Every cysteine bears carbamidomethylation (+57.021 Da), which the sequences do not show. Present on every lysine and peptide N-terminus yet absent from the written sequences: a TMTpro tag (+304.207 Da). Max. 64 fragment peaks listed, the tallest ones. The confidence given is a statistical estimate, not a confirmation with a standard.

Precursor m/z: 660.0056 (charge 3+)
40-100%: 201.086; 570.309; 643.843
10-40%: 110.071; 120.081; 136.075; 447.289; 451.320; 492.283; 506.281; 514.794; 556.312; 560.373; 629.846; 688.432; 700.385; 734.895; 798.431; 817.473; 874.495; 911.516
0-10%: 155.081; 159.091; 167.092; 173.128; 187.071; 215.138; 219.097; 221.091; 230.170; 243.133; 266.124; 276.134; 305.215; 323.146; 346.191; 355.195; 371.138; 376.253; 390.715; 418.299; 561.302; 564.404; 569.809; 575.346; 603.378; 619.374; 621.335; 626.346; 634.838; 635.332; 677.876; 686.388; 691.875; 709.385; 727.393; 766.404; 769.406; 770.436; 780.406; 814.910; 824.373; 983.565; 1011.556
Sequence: AALQEGHQFLCSIEA [secure]
Calculated mass: 1976.9951 Da
Error: -0.0 ppm
Explained intensity: 61%
Backbone bonds with an ion: 12 of 14
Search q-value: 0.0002
Protein: Bis(5'-nucleosyl)-tetraphosphatase [asymmetrical] (NUDT2, P50583)
Species: Homo sapiens
Order not shown by the fragments: S12-I13, E14-A15
Interpreted peaks: [(110.07, "immonium H"), (120.08, "immonium F"), (187.07, "internal EG"), (201.09, "y2-H2O"), (215.14, "internal IE-CO"), (219.10, "y2"), (243.13, "internal IE"), (266.12, "internal HQ"), (276.13, "internal QF"), (305.22, "whole tag"), (323.15, "internal GHQ"), (376.25, "b1"), (447.29, "b2"), (506.28, "b7^2"), (560.37, "b3"), (561.30, "b8-H2O^2"), (570.31, "b8^2"), (634.84, "b9-H2O^2"), (635.33, "b9-NH3^2"), (643.84, "b9^2"), (688.43, "b4"), (691.88, "b10-NH3^2"), (700.39, "b10^2"), (780.41, "b11^2"), (814.91, "b12-H2O^2"), (817.47, "b5"), (874.50, "b6"), (983.57, "a7"), (1011.56, "b7")]

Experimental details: The origin of the sample is Homo sapiens. Experimental condition: material: cells. Digestion enzyme: trypsin. The fragments were produced by HCD.